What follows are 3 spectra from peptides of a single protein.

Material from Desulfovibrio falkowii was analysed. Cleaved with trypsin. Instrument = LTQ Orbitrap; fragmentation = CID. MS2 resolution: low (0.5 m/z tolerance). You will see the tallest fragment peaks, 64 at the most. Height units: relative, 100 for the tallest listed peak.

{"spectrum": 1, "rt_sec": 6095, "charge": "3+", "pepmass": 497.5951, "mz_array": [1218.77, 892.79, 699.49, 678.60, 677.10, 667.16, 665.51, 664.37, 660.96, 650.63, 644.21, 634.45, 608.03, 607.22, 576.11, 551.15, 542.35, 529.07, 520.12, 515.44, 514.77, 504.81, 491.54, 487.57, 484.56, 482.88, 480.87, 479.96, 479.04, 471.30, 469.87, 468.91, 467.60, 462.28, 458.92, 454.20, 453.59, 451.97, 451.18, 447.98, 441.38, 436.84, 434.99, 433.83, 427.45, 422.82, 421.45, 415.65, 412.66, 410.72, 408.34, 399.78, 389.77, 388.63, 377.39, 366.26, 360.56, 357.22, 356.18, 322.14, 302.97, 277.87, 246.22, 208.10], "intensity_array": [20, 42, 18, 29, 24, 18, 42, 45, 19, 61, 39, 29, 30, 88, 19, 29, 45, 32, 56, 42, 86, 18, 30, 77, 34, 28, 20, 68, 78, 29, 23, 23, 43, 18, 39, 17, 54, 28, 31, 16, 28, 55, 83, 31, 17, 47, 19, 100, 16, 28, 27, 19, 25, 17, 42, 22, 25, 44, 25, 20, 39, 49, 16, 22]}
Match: YNLAHIESGAIFR
Probability correct: 99%
Marked peaks:
322.14 y2 +FR
515.44 y9++
551.15 y10++ +A
607.22 y11++ +L
664.37 y12++ +N
462.28 b4
421.45 b7++ +HIE
529.07 b10++ +SGA

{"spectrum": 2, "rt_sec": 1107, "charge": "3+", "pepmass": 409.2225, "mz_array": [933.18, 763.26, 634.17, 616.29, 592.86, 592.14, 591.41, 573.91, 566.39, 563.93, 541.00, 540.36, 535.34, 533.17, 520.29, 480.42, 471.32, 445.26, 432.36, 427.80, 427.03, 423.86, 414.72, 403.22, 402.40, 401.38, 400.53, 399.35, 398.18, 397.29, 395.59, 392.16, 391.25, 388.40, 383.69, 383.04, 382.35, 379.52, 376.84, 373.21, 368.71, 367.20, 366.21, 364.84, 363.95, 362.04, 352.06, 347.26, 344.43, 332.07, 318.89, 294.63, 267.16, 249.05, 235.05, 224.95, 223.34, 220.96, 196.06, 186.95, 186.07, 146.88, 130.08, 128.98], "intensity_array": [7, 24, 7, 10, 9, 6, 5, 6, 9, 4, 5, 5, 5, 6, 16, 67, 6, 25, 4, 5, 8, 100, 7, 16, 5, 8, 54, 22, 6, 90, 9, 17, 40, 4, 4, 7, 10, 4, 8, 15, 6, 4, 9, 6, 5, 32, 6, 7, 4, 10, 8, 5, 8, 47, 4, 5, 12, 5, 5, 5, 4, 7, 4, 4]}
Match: EHIGGGTELGKK
Probability correct: 99%
Marked peaks:
332.07 y3 +GKK
445.26 y4 +L
223.34 y4++
395.59 y8++
423.86 y9++ +G
480.42 y10++ +I
267.16 b2 +EH
391.25 b8++
130.08 y1-NH3
249.05 b2-H2O
362.04 b3-H2O
763.26 b8-H2O
382.35 b8-H2O++
403.22 prec-H2O+++

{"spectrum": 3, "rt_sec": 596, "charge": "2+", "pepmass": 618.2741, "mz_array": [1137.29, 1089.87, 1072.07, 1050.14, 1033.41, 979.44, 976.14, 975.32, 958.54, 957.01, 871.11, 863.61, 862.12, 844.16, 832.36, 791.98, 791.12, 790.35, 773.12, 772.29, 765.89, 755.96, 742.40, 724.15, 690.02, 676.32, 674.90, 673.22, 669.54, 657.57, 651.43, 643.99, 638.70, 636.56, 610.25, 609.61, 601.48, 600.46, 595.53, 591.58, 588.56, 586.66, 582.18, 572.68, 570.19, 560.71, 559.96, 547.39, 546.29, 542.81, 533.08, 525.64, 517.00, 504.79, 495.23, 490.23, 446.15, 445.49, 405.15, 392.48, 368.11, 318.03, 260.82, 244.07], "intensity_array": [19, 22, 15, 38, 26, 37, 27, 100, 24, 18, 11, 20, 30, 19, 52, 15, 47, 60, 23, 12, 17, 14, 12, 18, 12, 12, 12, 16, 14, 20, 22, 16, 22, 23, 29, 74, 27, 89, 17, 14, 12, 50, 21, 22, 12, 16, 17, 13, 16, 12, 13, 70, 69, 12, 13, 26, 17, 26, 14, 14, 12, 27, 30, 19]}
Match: SDDQDETAINK
Probability correct: 99%
Marked peaks:
546.29 y5
790.35 y7 +DE
1033.41 y9 +DQ
517.00 y9++
318.03 b3 +SDD
446.15 b4 +Q
690.02 b6 +DE
862.12 b8 +TA
975.32 b9 +I
244.07 y2-NH3
772.29 y7-H2O
673.22 b6-NH3
773.12 b7-H2O
844.16 b8-H2O
609.61 prec-H2O++
976.14 b9 M+1

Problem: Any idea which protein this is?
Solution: Adenylate kinase (adk, A0ABQ0E4Z5).

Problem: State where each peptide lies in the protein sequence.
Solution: YNLAHIESGAIFR (24-36), EHIGGGTELGKK (37-48), SDDQDETAINK (162-172).

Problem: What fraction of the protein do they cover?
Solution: Of 223 residues, they cover 36 (16%).